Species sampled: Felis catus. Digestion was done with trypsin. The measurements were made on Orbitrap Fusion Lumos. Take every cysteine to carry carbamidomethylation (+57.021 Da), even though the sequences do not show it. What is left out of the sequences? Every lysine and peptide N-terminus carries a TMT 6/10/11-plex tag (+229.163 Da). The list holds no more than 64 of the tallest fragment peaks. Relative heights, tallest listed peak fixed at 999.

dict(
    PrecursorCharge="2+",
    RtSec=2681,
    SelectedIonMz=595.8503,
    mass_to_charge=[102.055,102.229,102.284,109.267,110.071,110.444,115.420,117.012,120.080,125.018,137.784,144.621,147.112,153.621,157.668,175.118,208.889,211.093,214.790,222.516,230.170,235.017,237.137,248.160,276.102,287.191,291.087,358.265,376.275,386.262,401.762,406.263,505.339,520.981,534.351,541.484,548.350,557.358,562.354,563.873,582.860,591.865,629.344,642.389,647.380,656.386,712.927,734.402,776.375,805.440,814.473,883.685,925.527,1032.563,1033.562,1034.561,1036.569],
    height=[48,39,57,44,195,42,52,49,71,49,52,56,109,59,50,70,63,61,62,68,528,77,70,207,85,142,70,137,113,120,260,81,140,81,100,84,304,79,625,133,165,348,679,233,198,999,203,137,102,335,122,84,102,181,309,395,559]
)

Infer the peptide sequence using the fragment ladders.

For the precursor at m/z 595.8503 in charge state 2+, the neutral mass is 1189.686 Da.

y series read C-terminus first; origin at water plus a proton (19.018):
y1 376.275: +357.257 = K(+229.16)
y2 562.354: +186.079 = W
y4 734.402: +172.048 = a gap that could be D + G
y5 805.440: +71.038 = A
How far from the last y ion to MH+? 385.25 = a gap that could be R, or G + V, after taking off the terminal +229.16

b ladder, starting at 1.007 for a proton, read from the N-terminus:
b1 287.191: +286.184 = G with the terminal +229.16
b2 386.262: +99.071 = V
b ion 629.344: +243.082 = a gap that could be D + Q, or E + N, or G + W
Gap from the last b ion to MH+ - H2O: 543.34 = a gap that could be K(+229.16) + W

Partial sequence: GVA(172.048 Da)WK.

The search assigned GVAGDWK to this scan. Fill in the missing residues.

172.048 = GD (calculated 172.048)
Its calculated mass is 1189.686 Da, and the precursor gives 1189.686.

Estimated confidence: probable, 95%
Annotated peaks: 230.17 (cleaved tag), 287.19 (b1), 358.27 (a2), 376.28 (y1), 386.26 (b2), 562.35 (y2), 629.34 (b5), 734.40 (y4), 805.44 (y5)